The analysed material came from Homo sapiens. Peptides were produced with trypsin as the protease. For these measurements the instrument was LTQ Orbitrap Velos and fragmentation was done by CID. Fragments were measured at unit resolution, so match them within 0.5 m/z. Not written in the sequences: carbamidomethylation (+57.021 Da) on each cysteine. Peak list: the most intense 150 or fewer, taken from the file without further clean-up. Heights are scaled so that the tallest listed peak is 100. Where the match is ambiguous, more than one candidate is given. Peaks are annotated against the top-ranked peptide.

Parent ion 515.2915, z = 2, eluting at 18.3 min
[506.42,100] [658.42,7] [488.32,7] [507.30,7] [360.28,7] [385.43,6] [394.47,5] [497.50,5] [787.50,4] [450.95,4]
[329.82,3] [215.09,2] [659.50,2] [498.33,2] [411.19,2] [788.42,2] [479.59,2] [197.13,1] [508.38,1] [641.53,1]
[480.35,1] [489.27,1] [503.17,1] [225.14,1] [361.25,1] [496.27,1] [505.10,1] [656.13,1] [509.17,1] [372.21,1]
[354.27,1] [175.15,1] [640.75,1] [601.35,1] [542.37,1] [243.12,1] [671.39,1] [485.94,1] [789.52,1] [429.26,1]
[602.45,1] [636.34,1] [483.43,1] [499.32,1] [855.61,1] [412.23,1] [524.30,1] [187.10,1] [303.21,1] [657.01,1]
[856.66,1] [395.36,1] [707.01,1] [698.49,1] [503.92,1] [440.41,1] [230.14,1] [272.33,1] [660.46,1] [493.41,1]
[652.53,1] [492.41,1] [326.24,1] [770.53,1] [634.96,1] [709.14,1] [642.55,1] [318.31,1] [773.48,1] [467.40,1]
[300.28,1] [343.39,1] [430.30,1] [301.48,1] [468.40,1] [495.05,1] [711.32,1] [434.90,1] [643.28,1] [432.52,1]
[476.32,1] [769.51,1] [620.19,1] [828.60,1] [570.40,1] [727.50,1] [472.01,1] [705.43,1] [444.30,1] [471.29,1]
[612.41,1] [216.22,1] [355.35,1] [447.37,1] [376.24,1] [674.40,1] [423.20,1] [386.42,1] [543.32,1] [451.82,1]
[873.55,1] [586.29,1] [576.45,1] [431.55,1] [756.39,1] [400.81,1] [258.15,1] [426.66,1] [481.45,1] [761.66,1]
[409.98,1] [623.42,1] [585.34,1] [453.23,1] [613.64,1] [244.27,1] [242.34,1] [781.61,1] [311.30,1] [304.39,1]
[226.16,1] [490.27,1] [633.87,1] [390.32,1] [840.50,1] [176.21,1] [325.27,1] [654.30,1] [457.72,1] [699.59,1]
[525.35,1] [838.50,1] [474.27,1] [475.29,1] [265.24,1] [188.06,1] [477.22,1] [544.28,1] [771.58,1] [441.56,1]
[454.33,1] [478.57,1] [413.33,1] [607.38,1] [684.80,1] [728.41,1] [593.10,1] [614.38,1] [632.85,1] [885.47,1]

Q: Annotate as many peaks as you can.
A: 215.09 (a2), 329.82 (y6++), 360.28 (y3), 361.25 (y3 isotope), 385.43 (y7-H2O++), 394.47 (y7++), 411.19 (b4-H2O), 412.23 (b4-H2O isotope), 450.95 (y8++), 488.32 (y4), 489.27 (y4 isotope), 506.42 (precursor-H2O++), 658.42 (y6), 659.50 (y6 isotope), 787.50 (y7), 788.42 (y7 isotope)

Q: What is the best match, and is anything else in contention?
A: EIEGLKGQR
Reliability: near certain, 99%

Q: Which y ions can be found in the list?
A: y3, y4, y6, y7 and y8.

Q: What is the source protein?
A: Keratin, type II cytoskeletal 8 (KRT8, P05787), residues 320 to 328.

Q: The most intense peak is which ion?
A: You are looking at precursor-H2O++ at m/z 506.42, which corresponds to the whole peptide after loss of water.

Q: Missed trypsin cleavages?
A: The peptide has 1, after K6.